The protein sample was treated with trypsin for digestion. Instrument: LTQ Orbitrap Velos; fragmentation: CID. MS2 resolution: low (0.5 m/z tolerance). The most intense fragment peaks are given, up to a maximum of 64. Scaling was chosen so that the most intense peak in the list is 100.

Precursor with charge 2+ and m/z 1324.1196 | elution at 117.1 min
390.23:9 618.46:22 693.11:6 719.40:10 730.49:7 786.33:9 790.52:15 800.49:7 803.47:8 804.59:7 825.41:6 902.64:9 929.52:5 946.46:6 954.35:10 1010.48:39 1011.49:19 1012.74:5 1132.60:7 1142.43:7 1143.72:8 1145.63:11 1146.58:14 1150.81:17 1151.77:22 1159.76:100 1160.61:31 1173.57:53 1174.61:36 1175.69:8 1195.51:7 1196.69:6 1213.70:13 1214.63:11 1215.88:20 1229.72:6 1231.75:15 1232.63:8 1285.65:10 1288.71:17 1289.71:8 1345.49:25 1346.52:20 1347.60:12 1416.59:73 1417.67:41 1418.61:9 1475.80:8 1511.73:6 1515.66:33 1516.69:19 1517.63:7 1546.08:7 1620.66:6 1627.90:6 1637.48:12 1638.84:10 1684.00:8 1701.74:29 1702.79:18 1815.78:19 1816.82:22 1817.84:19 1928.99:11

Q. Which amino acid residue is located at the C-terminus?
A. Lysine [K].

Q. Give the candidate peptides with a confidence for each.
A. SEIPEYLNGEVAGDYGYD[Carbamidomethyl]PFGLGK (prob. 0.90)

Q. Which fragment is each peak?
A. 618.46 -> y6; 719.40 -> b6; 790.52 -> y7; 929.52 -> b8-NH3; 946.46 -> b8; 1010.48 -> y9; 1011.49 -> y9 13C; 1132.60 -> b10; 1159.76 -> y21 2+; 1173.57 -> y10; 1174.61 -> y10 13C; 1213.70 -> b11-H2O; 1231.75 -> b11; 1232.63 -> b11 13C; 1285.65 -> b12-NH3; 1288.71 -> y11; 1289.71 -> y11 13C; 1345.49 -> y12; 1346.52 -> y12 13C; 1416.59 -> y13; 1417.67 -> y13 13C; 1515.66 -> y14; 1516.69 -> y14 13C; 1620.66 -> b15-NH3; 1701.74 -> y16; 1702.79 -> y16 13C; 1815.78 -> y17; 1816.82 -> y17 13C; 1928.99 -> y18

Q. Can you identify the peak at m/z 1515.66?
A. The signal at m/z 1515.66 is annotated y14: the last 14 residues (VAGDYGYDPFGLGK), charge 1+.

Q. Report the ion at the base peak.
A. Identity of m/z 1159.76: y21 2+ - the last 21 residues (PEYLNGEVAGDYGYDPFGLGK), charge 2+.

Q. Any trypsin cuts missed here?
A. No missed sites.

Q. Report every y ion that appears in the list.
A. y6, y7, y9, y10, y11, y12, y13, y14, y16, y17, y18 and y21.